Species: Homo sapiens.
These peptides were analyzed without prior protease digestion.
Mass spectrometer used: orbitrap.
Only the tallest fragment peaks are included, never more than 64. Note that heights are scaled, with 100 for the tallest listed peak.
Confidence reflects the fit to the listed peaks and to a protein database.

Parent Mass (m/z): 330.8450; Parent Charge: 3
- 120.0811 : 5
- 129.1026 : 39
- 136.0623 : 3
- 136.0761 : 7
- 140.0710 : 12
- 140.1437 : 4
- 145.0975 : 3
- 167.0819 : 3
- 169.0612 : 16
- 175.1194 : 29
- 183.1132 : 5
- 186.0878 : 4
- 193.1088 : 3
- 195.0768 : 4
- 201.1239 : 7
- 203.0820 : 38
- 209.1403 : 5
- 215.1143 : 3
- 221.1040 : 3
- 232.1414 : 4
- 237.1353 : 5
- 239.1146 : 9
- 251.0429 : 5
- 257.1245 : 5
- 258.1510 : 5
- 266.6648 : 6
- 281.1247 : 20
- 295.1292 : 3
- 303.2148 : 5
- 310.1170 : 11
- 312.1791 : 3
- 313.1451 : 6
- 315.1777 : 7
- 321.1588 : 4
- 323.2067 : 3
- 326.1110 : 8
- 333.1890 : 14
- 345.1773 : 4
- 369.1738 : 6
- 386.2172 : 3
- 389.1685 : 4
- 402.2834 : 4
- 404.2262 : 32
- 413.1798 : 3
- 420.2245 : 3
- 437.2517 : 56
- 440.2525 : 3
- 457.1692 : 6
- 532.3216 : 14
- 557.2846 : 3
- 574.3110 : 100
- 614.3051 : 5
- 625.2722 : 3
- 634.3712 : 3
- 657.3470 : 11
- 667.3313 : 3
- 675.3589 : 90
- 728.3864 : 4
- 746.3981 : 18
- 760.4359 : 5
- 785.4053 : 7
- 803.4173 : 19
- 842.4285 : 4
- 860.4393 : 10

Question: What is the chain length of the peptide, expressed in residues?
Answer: 9 residues long.

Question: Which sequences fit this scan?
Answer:
1) ETDLKATGR: confident

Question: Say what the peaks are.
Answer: 175.1194 y1 +R | 232.1414 y2 +G | 333.1890 y3 +T | 404.2262 y4 +A | 532.3216 y5 +K | 266.6648 y5²⁺ | 323.2067 y6²⁺ +L | 760.4359 y7 +D | 215.1143 y2-NH3 | 315.1777 y3-H2O | 386.2172 y4-H2O | 258.1510 y5-NH3²⁺ | 321.1588 b6-NH3²⁺

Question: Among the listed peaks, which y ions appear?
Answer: y1, y2, y3, y4, y5, y6 and y7.

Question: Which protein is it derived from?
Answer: Transcription factor TFIIIB component B'' homolog (BDP1, A6H8Y1), residues 1061 to 1069.

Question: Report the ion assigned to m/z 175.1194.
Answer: That peak, m/z 175.1194, is y1: the last residue (R), charge 1+.